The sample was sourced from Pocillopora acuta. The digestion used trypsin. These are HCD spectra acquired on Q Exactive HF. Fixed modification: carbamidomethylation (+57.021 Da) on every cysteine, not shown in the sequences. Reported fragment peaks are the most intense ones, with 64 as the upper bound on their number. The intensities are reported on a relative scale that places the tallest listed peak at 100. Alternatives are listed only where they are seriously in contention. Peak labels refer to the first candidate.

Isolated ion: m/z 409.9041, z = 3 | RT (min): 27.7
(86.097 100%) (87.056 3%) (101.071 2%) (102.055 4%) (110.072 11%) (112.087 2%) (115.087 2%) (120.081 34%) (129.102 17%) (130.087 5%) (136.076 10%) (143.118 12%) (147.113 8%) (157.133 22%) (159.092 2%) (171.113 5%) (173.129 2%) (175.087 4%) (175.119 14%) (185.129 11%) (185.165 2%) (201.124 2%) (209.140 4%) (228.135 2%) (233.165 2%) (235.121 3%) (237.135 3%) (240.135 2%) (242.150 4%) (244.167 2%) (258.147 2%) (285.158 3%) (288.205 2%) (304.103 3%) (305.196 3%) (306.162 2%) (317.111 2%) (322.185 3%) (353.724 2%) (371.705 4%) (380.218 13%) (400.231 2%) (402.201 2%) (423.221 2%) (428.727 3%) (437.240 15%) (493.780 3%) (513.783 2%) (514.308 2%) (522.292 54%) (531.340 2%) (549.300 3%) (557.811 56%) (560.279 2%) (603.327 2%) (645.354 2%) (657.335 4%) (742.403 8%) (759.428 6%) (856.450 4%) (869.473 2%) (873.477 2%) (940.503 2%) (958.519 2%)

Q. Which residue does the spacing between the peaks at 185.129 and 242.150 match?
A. Delta = 57.021; match: glycine (G) (residue mass 57.021).

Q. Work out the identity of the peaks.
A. 86.097 (Imm-L/I) | 557.811 (y10++) | 522.292 (y9++) | 157.133 (a2) | 437.240 (y7++) | 175.119 (y1) | 380.218 (y6++) | 143.118 (int. GI-CO) | 185.129 (b2) | 742.403 (y6-NH3) | 759.428 (y6) | 171.113 (int. GI) | 242.150 (b3) | 856.450 (y7-NH3) | 371.705 (y6-NH3++) | 87.056 (Imm-N) | 493.780 (y8++) | 428.727 (y7-NH3++) | 285.158 (int. GIN) | 549.300 (b6-NH3) | 112.087 (Imm-R-NH3) | 201.124 (int. SL) | 514.308 (y4-NH3) | 173.129 (int. SL-CO) | 513.783 (y9-NH3++) | 531.340 (y4) | 873.477 (y7) | 645.354 (y5-NH3) | 228.135 (int. IN)

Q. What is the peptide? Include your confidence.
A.
* LAGINPMSLRR (firm, 99%)

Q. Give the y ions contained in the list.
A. y1, y4, y6, y7, y8, y9 and y10.

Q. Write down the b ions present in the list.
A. b2 and b3.

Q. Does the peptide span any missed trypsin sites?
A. Yes, 1: after R10.